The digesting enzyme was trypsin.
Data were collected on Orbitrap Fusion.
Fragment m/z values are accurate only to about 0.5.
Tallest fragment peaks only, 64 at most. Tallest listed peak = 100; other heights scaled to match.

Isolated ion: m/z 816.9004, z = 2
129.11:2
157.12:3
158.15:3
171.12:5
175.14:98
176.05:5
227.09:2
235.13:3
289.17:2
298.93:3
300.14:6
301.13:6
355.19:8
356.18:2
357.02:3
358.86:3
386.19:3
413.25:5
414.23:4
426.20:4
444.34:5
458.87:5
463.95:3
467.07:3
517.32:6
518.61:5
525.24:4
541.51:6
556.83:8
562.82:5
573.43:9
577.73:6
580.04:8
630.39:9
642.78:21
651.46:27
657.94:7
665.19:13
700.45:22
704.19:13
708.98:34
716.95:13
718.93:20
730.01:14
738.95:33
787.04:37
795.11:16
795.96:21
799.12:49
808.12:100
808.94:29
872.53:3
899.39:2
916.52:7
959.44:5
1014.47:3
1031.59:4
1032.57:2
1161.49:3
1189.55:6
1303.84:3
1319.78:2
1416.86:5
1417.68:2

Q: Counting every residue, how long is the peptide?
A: 13 amino acid residues.

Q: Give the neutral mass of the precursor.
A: 1631.786 Da. Working: subtract the proton mass 1.00728 from the m/z, then multiply by 2.

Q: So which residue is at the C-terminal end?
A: R, arginine.

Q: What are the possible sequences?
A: TDDNRDIETELRR
Certainty: near certain

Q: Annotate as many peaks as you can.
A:
precursor-18^2	808.12
y1	175.14
y11^2	708.98
y10^2	651.46
b12^2	730.01
y4	573.43
y7	916.52
b10	1189.55
y7^2	458.87
b8	959.44
y11	1416.86
y3	444.34
y3-18	426.20
y8	1031.59
y8-17	1014.47
y1-17	158.15
a10	1161.49
y1-18	157.12
y11+i	1417.68
y8+i	1032.57